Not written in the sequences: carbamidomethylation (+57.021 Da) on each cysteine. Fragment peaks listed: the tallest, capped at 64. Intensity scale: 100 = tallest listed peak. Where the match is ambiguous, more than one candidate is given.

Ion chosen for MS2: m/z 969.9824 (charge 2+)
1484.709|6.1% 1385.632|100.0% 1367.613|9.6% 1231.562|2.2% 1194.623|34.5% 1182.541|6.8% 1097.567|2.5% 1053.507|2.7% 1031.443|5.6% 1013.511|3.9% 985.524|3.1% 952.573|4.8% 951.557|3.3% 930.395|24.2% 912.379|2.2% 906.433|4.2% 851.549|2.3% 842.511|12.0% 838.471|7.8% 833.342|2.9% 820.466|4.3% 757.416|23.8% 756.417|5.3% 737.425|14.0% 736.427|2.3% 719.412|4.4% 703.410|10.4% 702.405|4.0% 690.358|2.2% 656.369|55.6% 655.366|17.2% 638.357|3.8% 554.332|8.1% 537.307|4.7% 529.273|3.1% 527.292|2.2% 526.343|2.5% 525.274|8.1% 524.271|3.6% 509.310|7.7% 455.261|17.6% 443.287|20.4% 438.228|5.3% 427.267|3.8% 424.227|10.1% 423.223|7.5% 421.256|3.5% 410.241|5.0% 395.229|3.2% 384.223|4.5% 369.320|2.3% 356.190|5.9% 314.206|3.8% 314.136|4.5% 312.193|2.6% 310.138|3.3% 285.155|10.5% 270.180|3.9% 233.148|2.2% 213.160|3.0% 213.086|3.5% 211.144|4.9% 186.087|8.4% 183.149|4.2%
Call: GQVVAVPGSITPHTDFEGQ
Match confidence: very strong, 99%
PTMs: none
Chemical formula: C85H131N23O29
Monoisotopic mass: 1937.9483 Da
Mass error: +1.0 ppm
Protein's organism: Schaalia odontolytica
Neutral mass: 1937.950 Da
Termini: one end was not made by the enzyme
Stretches of unproven order: G1-Q2, P7-G8, S9-I10, H13-Q19
Peak labels: [(186.087, "b2"), (270.180, "VVA internal"), (285.155, "b3"), (312.193, "ITP internal"), (384.223, "b4"), (427.267, "a5"), (455.261, "b5"), (537.307, "b6-NH3"), (554.332, "b6"), (833.342, "y7"), (912.379, "y8-H2O"), (930.395, "y8"), (1031.443, "y9"), (1231.562, "y11"), (1367.613, "y13-H2O"), (1385.632, "y13"), (1484.709, "y14")]

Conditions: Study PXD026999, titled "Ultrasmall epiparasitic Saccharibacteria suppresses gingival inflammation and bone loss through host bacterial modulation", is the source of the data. The sample analysed here came from Schaalia odontolytica. Recorded for this sample: material: cell wall; medium: brain heart infusion (BHI) broth; time: 24 h growth; extract: mutanolysin-released cell wall proteins. The digestion used trypsin. Tandem mass spectra were obtained on Orbitrap Fusion.